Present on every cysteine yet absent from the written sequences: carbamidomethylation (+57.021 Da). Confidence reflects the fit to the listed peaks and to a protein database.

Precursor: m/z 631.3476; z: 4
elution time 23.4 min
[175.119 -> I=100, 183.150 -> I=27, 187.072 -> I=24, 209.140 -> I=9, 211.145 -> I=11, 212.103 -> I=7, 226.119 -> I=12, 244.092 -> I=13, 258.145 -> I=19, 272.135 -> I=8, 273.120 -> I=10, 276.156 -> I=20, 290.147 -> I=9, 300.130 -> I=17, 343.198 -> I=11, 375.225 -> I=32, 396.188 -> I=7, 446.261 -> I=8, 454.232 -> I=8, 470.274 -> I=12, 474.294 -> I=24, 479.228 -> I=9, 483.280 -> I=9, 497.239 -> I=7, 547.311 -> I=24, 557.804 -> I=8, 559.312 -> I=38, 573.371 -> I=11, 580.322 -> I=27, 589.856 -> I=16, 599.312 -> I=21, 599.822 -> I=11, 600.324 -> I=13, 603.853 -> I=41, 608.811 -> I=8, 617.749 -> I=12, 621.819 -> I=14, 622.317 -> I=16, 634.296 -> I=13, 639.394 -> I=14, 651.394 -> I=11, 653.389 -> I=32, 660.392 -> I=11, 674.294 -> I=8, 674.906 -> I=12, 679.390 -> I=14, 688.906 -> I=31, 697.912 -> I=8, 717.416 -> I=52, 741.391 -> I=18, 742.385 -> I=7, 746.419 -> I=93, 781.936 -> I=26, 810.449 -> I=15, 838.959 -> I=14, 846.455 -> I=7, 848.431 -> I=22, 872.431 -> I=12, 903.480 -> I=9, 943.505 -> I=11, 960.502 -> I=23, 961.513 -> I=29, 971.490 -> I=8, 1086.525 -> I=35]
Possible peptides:
#1 RALEEPIRQIVAN[+0.9840]AGGEGSVVVEK, confident, 99%
PTMs: deamidation on N13
Monoisotopic mass: 2521.3500 Da
Intensity explained: 50%
Backbone bonds with an ion: 16 of 23
Protein's organism: Nitrospira moscoviensis
Precursor neutral mass: 2521.361 Da
Assignments:
746.419	b13^2
717.416	y7
603.853	b10^2
375.225	y3
653.389	b11^2
688.906	b12^2
183.150	PI-CO internal
781.936	b14^2
187.072	AN[+0.9840] internal
474.294	y4
547.311	b9^2
960.502	y10
599.312	b5
276.156	y2
258.145	y2-H2O
810.449	b15^2
838.959	b16^2
244.092	N[+0.9840]AG internal
470.274	b4
343.198	GSVV internal
211.145	PI internal
660.392	y6
903.480	y9
483.280	b8^2
846.455	y8

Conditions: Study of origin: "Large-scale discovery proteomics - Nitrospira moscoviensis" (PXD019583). Origin (species): Nitrospira moscoviensis. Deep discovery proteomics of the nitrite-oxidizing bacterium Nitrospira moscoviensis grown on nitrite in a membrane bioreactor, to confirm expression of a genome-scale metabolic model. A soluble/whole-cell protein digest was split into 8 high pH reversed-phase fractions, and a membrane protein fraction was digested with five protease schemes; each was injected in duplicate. Protein digestion was performed with trypsin. Acquired on Q Exactive.